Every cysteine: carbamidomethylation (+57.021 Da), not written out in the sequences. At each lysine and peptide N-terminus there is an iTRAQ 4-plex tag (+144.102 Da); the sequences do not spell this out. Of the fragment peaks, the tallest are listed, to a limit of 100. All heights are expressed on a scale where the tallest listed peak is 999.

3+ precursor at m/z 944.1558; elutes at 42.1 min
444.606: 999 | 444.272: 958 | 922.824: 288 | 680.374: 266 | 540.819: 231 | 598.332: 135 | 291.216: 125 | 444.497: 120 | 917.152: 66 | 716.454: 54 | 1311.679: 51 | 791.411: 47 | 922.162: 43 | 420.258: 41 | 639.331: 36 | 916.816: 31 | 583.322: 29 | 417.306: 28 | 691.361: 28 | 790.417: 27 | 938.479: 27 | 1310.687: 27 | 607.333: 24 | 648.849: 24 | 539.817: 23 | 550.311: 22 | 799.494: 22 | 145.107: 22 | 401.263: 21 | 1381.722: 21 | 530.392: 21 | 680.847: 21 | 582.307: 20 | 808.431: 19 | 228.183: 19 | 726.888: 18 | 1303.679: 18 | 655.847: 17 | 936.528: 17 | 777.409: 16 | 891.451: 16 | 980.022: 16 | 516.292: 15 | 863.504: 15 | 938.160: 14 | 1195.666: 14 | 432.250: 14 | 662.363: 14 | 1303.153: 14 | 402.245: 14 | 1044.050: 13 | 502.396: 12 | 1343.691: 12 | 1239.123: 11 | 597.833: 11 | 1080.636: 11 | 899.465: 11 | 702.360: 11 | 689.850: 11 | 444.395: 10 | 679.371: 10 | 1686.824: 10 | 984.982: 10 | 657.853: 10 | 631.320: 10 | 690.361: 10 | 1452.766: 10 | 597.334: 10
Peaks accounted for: 291.216 is y1 +K, 420.258 is y2 +E, 583.322 is y3 +Y, 680.374 is y4 +P, 808.431 is y5 +Q, 1080.636 is y6 +K, 540.819 is y6++, 1195.666 is y7 +D, 598.332 is y7++, 1310.687 is y8 +D, 655.847 is y8++, 1381.722 is y9 +A, 691.361 is y9++, 1452.766 is y10 +A, 726.888 is y10++, 777.409 is y11++ +T, 891.451 is y13++ +NN, 417.306 is b1 +K, 530.392 is b2 +L, 716.454 is b4 +GE, 432.250 is b5++ +M[+15.9949], 582.307 is b7++ +WN, 639.331 is b8++ +N, 689.850 is b9++ +T, 402.245 is y2-H2O, 662.363 is y4-H2O, 790.417 is y5-H2O, 791.411 is y5-NH3, 799.494 is b5-CH4SO, 680.847 is b9-H2O++, 502.396 is a2, 922.824 is p-CH4SO+++, 938.160 is p-H2O+++, 938.479 is p-NH3+++, 516.292 is internal-DKQ, 631.320 is internal-DDKQ
Putative peptide: KLGEM[+15.9949]WNNTAADDKQPYEK (prob. 99%)
Calculated mass: 2829.4454 Da; From protein: High mobility group protein B1 (HMGB1, P09429); Taxon: Homo sapiens; Measured neutral mass: 2829.446 Da; Order not fixed by the main ion series: G3-E4

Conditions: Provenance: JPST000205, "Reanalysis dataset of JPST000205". Origin (species): Homo sapiens. iTRAQ 4-plex labelled peptides from HCT116 clones, SCX fractionation, reversed-phase LC-MS/MS on LTQ Orbitrap Velos with HCD (and CID) fragmentation. Experimental condition: strain: HCT116; material: cells; health: colorectal cancer; itraq mix: metastatic clone (116, 117) vs non-metastatic parent clone (114, 115). Protease for the digest: trypsin. The instrument in this experiment was LTQ Orbitrap Velos.